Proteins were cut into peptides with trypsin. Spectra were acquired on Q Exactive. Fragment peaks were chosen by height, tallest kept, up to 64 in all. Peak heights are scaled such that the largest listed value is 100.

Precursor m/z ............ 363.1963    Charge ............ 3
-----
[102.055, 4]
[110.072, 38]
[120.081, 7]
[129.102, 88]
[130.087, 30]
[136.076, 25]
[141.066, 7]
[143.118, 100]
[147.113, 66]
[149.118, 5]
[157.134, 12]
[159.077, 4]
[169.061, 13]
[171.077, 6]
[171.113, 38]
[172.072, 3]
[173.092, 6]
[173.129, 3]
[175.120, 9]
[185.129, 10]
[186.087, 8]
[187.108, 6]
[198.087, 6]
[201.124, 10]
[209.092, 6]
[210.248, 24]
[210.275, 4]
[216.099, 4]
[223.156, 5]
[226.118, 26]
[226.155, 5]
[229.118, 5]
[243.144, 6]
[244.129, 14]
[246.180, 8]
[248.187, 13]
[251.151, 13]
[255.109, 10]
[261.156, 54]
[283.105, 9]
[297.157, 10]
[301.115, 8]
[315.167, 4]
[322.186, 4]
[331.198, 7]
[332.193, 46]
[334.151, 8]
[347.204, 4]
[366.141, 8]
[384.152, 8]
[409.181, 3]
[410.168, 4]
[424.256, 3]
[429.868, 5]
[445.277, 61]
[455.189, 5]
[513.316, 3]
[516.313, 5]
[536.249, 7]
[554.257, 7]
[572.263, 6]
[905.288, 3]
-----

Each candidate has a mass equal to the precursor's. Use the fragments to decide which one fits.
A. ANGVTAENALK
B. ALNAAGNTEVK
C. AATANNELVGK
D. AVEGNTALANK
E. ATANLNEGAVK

D: AVEGNTALANK. Matched ions (b and y): 3 for A, 3 for B, 3 for C, 7 for D and 4 for E.

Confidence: very high, 99%
Peaks accounted for:
mz,ion
102.055,immonium E
129.102,y1-H2O
130.087,y1-NH3
143.118,a2
147.113,y1
157.134,internal AL-CO
171.113,b2
172.072,internal GN
173.092,internal TA
185.129,internal AL
186.087,internal AN
198.087,internal NT-H2O
201.124,internal VE-CO
216.099,internal NT
229.118,internal VE
243.144,y2-H2O
244.129,y2-NH3
261.156,y2
283.105,internal EGN-H2O
301.115,internal EGN
315.167,y3-NH3
332.193,y3
445.277,y4
516.313,y5
554.257,b6-H2O
572.263,b6